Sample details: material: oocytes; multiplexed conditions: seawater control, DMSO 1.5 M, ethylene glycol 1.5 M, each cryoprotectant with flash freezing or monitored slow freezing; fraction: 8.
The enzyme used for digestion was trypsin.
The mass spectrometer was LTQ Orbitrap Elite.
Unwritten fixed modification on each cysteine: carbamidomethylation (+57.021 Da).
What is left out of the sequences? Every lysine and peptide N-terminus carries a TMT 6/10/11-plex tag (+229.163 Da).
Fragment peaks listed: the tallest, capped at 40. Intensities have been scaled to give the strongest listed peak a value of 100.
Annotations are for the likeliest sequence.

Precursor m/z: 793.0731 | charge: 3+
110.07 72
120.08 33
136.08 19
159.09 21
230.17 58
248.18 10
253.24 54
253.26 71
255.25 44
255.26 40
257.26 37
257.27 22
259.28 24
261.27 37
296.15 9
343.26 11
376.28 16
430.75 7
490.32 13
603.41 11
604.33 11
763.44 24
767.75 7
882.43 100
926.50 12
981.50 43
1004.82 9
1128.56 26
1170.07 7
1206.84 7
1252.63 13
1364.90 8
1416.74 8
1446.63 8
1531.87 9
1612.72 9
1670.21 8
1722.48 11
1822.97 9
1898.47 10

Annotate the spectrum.
376.28 = y1; 490.32 = y2; 603.41 = y3; 763.44 = y4; 926.50 = y5; 343.26 = b1; 604.33 = b3; 882.43 = b5; 981.50 = b6; 1128.56 = b7; 110.07 = Imm-H; 120.08 = Imm-F; 136.08 = Imm-Y; 159.09 = Imm-W; 230.17 = tag ion

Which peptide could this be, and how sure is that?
{"LTCYDVFHWYCLNK": "very high"}